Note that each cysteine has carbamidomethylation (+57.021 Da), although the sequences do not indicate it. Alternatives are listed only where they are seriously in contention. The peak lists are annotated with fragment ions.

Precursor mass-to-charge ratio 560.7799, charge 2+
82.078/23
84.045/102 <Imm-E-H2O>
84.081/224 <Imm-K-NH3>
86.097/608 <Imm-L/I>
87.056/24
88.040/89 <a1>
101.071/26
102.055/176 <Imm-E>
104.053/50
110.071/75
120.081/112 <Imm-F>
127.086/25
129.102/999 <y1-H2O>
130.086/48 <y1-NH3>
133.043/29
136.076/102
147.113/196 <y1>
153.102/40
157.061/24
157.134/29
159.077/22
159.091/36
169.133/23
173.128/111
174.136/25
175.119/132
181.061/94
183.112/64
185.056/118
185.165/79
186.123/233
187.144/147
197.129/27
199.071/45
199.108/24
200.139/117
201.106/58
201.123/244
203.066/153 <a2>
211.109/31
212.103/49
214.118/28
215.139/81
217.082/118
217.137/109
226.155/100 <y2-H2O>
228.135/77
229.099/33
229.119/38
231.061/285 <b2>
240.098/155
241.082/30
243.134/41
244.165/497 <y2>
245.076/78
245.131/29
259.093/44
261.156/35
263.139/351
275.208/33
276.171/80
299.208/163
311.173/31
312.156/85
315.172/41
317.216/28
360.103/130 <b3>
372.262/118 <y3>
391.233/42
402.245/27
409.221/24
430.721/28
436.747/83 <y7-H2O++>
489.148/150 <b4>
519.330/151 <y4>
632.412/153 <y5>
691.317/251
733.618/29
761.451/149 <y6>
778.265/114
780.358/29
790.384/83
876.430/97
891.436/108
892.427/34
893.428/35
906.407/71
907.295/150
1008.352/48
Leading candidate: DDEEIFKPK
Match probability: 0.99
Mods: none
Formula: C50H77N11O18
Calculated monoisotopic mass: 1119.5448 Da
Mass error: +0.4 ppm
Matched intensity: 47%
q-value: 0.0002
Observed mass: 1119.545 Da
Residues whose order the peaks leave open: none

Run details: Origin (species): Nezara viridula. The sample: material: salivary glands; sex and stage: mature female; extract: soluble protein extract, trypsin digest. Digestion protease: trypsin. The mass spectrometer was Q Exactive Plus.